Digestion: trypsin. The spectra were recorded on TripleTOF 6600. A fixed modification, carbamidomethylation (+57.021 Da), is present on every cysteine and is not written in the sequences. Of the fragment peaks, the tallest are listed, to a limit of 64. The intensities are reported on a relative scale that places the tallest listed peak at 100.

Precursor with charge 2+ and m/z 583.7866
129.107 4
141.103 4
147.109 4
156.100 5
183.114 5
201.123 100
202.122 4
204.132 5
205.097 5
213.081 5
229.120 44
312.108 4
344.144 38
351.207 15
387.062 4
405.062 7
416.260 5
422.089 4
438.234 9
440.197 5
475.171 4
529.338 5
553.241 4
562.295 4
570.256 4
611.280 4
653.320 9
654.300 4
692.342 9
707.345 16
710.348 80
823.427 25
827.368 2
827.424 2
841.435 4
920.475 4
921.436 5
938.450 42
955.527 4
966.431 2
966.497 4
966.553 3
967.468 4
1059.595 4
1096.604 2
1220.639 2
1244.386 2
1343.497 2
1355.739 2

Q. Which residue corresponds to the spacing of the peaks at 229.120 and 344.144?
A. The gap comes to 115.024. The residue that fits is aspartate (D), residue mass 115.027.

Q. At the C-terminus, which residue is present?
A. Lysine, written K.

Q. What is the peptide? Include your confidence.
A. DIDIGTNSFGK, 99%

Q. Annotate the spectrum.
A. 204.132: y2; 351.207: y3; 438.234: y4; 653.320: y6; 710.348: y7; 823.427: y8; 938.450: y9; 229.120: b2; 344.144: b3; 692.342: y7-H2O; 921.436: y9-NH3; 201.123: a2; 205.097: int. FG

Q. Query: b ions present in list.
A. b2 and b3.

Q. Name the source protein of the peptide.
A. Berberine bridge enzyme-like 21 (LOC101507115, A0A1S3E1V3), residues 491 to 501.